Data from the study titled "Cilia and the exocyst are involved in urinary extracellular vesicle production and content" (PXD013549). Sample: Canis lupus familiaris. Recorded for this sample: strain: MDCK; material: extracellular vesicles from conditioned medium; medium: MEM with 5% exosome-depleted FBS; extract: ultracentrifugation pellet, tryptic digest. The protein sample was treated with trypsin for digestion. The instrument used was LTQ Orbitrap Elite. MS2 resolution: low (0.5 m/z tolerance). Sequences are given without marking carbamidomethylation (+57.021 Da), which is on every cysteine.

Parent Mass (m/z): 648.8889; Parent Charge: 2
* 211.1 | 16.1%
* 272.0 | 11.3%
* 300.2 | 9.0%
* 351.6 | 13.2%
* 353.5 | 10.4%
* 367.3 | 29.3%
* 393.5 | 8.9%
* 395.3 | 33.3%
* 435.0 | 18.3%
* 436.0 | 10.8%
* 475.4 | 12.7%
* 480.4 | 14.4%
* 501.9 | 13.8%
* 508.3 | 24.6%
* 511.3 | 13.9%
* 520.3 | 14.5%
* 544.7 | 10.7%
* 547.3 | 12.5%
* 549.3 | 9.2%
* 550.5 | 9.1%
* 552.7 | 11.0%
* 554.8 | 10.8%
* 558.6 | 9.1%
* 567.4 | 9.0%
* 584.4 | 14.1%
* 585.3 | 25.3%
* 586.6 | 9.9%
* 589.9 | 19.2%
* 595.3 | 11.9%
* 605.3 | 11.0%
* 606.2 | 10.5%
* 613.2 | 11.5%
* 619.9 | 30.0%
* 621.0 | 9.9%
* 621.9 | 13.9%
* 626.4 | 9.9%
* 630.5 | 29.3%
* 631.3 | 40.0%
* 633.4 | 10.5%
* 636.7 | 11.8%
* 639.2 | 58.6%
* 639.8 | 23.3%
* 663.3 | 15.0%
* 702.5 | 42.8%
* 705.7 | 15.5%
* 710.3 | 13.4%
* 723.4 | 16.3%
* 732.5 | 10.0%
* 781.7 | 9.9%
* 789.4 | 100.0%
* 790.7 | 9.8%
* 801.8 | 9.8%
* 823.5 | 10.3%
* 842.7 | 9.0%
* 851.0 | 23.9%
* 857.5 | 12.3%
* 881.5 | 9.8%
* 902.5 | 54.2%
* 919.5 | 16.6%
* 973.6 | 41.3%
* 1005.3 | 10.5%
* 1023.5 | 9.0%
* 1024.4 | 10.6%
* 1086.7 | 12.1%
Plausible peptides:
1. LPLAISPVAYPR	99%
PTMs: none
Calculated monoisotopic mass: 1295.7602 Da
Bond coverage: 6 of 11
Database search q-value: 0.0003
Neutral mass: 1295.763 Da
Residues whose order the peaks leave open: L1-P2, V8-R12
Peak assignments: {"211.1": "b2", "367.3": "a4", "395.3": "b4", "480.4": "a5", "508.3": "b5", "567.4": "a6", "595.3": "b6", "605.3": "y5", "639.8": "precursor-H2O²⁺", "702.5": "y6", "789.4": "y7", "902.5": "y8", "973.6": "y9", "1086.7": "y10"}